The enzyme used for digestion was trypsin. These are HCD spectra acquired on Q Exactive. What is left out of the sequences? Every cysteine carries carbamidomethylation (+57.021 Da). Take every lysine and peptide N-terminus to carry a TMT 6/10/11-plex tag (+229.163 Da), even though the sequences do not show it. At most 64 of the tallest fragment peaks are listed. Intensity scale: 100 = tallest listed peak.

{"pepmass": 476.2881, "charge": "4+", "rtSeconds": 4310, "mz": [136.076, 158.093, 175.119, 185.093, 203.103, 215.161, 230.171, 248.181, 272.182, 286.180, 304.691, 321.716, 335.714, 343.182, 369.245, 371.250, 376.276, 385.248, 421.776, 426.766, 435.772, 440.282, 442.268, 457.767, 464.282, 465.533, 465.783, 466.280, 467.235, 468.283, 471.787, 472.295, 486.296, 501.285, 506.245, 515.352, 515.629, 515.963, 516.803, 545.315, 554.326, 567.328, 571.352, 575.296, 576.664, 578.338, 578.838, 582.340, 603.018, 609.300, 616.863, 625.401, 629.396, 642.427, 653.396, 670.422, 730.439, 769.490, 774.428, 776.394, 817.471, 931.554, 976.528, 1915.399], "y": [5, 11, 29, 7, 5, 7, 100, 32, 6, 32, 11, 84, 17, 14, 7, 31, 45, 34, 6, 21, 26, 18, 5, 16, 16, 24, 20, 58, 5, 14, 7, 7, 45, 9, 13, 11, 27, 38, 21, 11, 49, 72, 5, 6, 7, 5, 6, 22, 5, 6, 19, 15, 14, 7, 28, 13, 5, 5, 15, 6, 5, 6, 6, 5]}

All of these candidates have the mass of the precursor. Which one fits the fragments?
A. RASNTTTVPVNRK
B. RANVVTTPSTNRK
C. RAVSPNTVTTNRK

The answer is B. b and y ions matched in the spectrum: 2 for A, 15 for B and 2 for C.

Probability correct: 0.99
Explained peaks: [(185.093, "internal PS"), (203.103, "internal TT"), (230.171, "whole tag"), (286.180, "b3++"), (335.714, "b4++"), (376.276, "y1+"), (385.248, "b5++"), (426.766, "b6-H2O++"), (435.772, "b6++"), (440.282, "b2-NH3+"), (457.767, "y6-NH3++"), (466.280, "y6++"), (471.787, "p-H2O++++"), (486.296, "b7++"), (515.352, "y2-NH3+"), (516.803, "y7++"), (554.326, "b3-NH3+"), (567.328, "y8++"), (571.352, "b3+"), (578.338, "b9++"), (578.838, "b9++ isotope"), (616.863, "y9++"), (629.396, "y3-NH3+"), (642.427, "a4+"), (653.396, "b4-NH3+"), (670.422, "b4+"), (730.439, "y4-NH3+"), (769.490, "b5+"), (817.471, "y5-NH3+"), (931.554, "y6+")]